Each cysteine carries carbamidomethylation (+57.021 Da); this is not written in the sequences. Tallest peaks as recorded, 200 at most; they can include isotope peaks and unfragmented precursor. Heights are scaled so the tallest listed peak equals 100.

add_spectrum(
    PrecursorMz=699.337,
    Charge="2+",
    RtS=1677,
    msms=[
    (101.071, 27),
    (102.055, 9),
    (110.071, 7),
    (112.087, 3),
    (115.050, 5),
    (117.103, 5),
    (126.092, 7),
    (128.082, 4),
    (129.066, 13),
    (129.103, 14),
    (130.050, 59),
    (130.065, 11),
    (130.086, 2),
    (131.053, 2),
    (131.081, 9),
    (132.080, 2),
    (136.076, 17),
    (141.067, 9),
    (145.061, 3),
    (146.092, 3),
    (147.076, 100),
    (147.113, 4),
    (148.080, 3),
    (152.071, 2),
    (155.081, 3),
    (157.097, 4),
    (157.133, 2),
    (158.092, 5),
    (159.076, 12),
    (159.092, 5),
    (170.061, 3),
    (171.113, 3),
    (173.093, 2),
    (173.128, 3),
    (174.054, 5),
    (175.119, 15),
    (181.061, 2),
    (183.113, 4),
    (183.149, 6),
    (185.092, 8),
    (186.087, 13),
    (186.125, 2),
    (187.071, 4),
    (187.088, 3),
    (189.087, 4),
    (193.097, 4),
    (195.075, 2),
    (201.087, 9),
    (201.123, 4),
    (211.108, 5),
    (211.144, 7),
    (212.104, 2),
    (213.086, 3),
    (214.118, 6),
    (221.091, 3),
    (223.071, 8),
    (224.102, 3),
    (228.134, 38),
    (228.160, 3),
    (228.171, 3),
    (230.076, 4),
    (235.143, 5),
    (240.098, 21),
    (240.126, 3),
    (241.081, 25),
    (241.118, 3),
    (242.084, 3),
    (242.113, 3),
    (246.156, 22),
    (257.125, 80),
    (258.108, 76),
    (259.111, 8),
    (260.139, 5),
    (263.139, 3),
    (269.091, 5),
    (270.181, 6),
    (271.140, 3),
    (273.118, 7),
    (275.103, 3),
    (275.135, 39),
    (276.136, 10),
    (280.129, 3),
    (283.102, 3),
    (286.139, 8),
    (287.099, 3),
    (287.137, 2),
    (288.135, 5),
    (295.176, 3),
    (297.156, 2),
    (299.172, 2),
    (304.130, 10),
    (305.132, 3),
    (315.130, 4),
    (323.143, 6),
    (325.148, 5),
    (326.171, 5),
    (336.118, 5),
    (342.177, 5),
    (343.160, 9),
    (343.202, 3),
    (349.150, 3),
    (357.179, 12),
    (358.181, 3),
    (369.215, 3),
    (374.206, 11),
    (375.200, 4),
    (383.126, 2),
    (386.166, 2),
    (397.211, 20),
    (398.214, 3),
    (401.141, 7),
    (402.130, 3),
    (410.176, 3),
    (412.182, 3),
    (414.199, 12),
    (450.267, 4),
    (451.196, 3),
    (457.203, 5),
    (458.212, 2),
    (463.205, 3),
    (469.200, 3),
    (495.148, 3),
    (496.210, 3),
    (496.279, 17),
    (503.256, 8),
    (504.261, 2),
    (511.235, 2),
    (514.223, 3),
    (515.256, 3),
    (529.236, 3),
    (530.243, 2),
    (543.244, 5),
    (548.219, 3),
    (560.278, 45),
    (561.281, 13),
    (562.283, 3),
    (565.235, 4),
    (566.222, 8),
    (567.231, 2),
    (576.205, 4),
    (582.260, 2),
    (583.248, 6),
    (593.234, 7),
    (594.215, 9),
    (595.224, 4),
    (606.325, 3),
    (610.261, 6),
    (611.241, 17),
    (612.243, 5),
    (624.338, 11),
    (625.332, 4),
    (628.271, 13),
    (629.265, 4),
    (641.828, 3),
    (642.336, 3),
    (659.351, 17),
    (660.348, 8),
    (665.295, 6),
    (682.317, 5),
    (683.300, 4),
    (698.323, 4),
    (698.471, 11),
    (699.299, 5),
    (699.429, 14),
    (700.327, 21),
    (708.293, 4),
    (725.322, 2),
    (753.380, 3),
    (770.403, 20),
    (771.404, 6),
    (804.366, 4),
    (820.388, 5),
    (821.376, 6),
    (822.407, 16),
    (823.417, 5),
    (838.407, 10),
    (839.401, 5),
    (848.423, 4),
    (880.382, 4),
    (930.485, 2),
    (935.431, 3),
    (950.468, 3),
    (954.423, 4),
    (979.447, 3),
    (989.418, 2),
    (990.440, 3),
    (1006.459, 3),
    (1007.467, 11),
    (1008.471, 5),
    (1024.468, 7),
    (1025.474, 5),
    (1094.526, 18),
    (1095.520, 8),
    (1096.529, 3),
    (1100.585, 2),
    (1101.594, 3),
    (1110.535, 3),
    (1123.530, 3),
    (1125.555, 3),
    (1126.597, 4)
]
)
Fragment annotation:
y1 +Q 147.076
y2 +Q 275.135
y3 +V 374.206
y7 770.403
b2 +AG 129.066
b3 +V 228.134
b4 +N 342.177
b5 +N[Deamidated] 457.203
b6 +G 514.223
b7 +N 628.271
b8 +P 725.322
b9 +L 838.407
b11 +DA 1024.468
b12 +V 1123.530
y1-NH3 130.050
y2-H2O 257.125
y2-NH3 258.108
y3-NH3 357.179
y5-NH3 543.244
y7-NH3 753.380
b4-NH3 325.148
b6-H2O 496.210
b7-H2O 610.261
b7-NH3 611.241
b8-NH3 708.293
b9-H2O 820.388
b9-NH3 821.376
b10-H2O 935.431
b11-H2O 1006.459
a2 101.071
int(GV-CO) 129.103
int(GV) 157.097
int(DA-CO) 159.076
int(AV) 171.113
int(PL-CO) 183.149
int(VN-CO) 186.125
int(DA) 187.071
int(PL) 211.144
int(NP) 212.104
int(VN) 214.118
int(NN[Deamidated]) 230.076
int(GVN) 271.140
int(DAV) 286.139
int(NN[Deamidated]G) 287.099
int(AVQ) 299.172
int(PLD) 326.171
int(GVNN[Deamidated]) 386.166
int(PLDA) 397.211
int(NN[Deamidated]GN) 401.141
int(DAVQ) 414.199
int(PLDAV) 496.279
int(PLDAVQ) 624.338
y1-NH3 iso1 131.053
y1 iso1 148.080
y2-NH3 iso1 259.111
y2 iso1 276.136
y3-NH3 iso1 358.181
int(PLDA) iso1 398.214
b7-NH3 iso1 612.243
y7 iso1 771.404
b11 iso1 1025.474
Possible identities:
#1 AGVNN[Deamidated]GNPLDAVQQ [90%]
#2 AGVN[Deamidated]NGNPLDAVQQ [5%]
The peaks do not settle the modification site.
Modified residues: deamidation on N5
Chemical formula: C57H92N18O23
Monoisotopic mass: 1396.6583 Da
Cleavages seen: 11 of 13
Organism: Streptomyces avidinii
Precursor neutral mass: 1396.659 Da

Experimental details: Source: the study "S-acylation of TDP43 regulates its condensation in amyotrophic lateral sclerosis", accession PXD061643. Biological source: Homo sapiens. Sample conditions: strain: SH-SY5Y; material: cells; genotype: TurboID-TDP43 wild type; extract: streptavidin pull-down. Protease for the digest: trypsin. MS2 spectra: HCD, acquired on Q Exactive.